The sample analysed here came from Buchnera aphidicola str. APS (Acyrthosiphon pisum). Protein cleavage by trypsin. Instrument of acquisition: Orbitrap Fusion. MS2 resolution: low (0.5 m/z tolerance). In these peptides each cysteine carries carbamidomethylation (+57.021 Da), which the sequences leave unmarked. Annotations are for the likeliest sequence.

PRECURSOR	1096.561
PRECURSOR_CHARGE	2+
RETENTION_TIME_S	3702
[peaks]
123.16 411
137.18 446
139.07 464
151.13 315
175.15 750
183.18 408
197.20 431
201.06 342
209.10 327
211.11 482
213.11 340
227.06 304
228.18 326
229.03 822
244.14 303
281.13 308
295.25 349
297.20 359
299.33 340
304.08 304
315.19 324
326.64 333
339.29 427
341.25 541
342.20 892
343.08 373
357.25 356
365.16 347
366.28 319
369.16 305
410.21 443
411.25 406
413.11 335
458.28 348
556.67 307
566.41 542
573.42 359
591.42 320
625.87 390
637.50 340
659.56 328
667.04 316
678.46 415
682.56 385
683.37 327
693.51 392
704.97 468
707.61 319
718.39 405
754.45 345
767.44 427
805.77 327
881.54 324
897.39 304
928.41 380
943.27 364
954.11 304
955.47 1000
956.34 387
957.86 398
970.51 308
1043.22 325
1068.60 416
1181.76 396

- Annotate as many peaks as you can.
  175.15: y1, 304.08: y2, 754.45: y6, 955.47: y8, 1068.60: y9, 1181.76: y10, 704.97: y12^2, 229.03: b2, 342.20: b3, 211.11: b2-H2O, 767.44: b7-NH3, 201.06: a2, 591.42: y5 or y10^2, 956.34: y8 M+1

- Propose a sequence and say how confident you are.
  NNILSELNLLLSNYSAEER
ID confidence: firm, 99%
Other candidates: none in contention

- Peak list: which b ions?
  b2 and b3.

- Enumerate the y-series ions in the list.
  y1, y2, y6, y8, y9, y10 and y12.

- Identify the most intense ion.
  The m/z 955.47 peak is y8, meaning the last 8 residues (SNYSAEER), charge 1+.